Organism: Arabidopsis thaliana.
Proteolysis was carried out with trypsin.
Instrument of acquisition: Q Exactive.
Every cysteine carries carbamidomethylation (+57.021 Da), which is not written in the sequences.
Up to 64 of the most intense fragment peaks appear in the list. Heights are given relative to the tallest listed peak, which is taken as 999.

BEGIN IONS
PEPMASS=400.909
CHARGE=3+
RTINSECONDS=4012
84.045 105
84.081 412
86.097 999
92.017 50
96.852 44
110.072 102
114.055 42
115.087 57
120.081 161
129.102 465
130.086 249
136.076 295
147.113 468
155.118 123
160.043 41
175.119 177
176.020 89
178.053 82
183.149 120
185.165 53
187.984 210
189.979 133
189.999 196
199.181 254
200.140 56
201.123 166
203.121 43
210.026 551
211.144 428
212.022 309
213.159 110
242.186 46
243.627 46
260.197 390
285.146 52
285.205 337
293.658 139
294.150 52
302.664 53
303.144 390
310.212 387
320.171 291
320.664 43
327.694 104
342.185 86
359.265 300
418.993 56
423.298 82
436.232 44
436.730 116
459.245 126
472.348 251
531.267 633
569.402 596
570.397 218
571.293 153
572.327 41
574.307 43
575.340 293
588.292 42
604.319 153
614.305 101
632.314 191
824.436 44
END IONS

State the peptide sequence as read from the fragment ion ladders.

The precursor's neutral mass is 1199.705 Da, given m/z 400.909 and charge 3+.

y ions, from the C-terminus, starting at water plus a proton (19.018):
y1 147.113: +128.095 = K
y2 260.197: +113.084 = L/I
y3 359.265: +99.068 = V
y4 472.348: +113.083 = L/I
y5 569.402: +97.054 = P
Between the last y ion and the whole peptide (MH+): 631.31 = an unread stretch

b series (read from the N-terminus; start 1.007, a proton):
b2 320.171: +319.164 = a gap (could be R + Y, in either order)
b4 531.267: +211.096 = a gap (could be N + P, in either order)
b5 632.314: +101.047 = T

Reading, N- to C-terminus: <gap 319.164><gap 211.096>TPLVLK (unresolved stretches are given as masses). Leu and Ile weigh the same, so both are written L.

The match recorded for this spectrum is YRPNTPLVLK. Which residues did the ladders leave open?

- YR: calculated 319.164, observed 319.164
- PN: calculated 211.096, observed 211.096
The whole peptide comes to 1199.703 Da, against 1199.705 measured.

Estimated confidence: 0.99
Annotation:
mz,ion
84.081,immonium K-NH3
86.097,immonium L/I
129.102,y1-H2O
130.086,y1-NH3
136.076,immonium Y
147.113,y1
183.149,int PL-CO
185.165,int LV-CO
211.144,int PL
213.159,int LV
242.186,y2-H2O
260.197,y2
285.205,y5^2
303.144,b2-NH3
310.212,int PLV
320.171,b2
359.265,y3
423.298,int PLVL
472.348,y4
531.267,b4
569.402,y5
604.319,a5
614.305,b5-H2O
632.314,b5
824.436,b7-H2O